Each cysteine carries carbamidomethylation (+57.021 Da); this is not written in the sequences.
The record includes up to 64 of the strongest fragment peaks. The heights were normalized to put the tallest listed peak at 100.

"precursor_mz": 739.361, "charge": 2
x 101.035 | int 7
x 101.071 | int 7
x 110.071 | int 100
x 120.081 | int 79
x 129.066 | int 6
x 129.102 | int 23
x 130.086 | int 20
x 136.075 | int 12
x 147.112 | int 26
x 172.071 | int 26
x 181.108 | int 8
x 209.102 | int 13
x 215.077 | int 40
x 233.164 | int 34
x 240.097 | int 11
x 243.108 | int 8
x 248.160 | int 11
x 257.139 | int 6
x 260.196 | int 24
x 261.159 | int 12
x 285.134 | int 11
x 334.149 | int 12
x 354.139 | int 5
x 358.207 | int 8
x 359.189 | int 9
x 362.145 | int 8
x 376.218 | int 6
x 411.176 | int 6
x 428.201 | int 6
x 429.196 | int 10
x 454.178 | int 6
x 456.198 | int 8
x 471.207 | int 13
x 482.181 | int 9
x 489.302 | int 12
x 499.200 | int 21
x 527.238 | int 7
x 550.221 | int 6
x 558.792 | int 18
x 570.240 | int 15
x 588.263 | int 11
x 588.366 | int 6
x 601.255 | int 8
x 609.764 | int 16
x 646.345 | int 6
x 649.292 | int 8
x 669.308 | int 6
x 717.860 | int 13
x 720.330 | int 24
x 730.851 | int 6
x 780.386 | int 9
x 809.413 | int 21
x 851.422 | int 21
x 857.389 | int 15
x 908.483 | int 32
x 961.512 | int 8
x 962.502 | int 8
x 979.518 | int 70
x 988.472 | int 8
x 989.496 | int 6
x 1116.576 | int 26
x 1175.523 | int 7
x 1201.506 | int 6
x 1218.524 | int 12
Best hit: (carb)-GNFHAVYRDDLK [0.85]
Mods: carbamylation on the N-terminus; Matched intensity: 68%; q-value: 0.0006; Source protein: Protein S100-A8 (S100A8, P05109); Position in protein: 24-35; Stretches of unproven order: none
Peak annotations: y1 = 147.112 | y2 = 260.196 | y5 = 646.345 | y6 = 809.413 | y7 = 908.483 | y8 = 979.518 | y9 = 1116.576 | y9²⁺ = 558.792 | b1 = 101.035 | b2 = 215.077 | b3 = 362.145 | b4 = 499.200 | b5 = 570.240 | b6 = 669.308 | b8 = 988.472 | b10 = 1218.524 | b10²⁺ = 609.764 | y1-H2O = 129.102 | y1-NH3 = 130.086 | y8-H2O = 961.512 | b4-NH3 = 482.181 | b10-NH3 = 1201.506 | b10-NH3²⁺ = 601.255 | a3 = 334.149 | a4 = 471.207 | precursor-NH3²⁺ = 730.851 | HA-CO internal = 181.108 | HA internal = 209.102 | FH-CO internal = 257.139 | FH internal = 285.134 | YRDD internal = 550.221 | immonium H = 110.071 | immonium F = 120.081 | immonium Y = 136.075

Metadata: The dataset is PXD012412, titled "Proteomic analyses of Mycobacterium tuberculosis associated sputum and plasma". Organisms in this study: Mycobacterium tuberculosis and Homo sapiens. Sample details: extract: FASP tryptic digest. Proteins were subjected to digestion with trypsin. Which instrument and fragmentation? Q Exactive and HCD.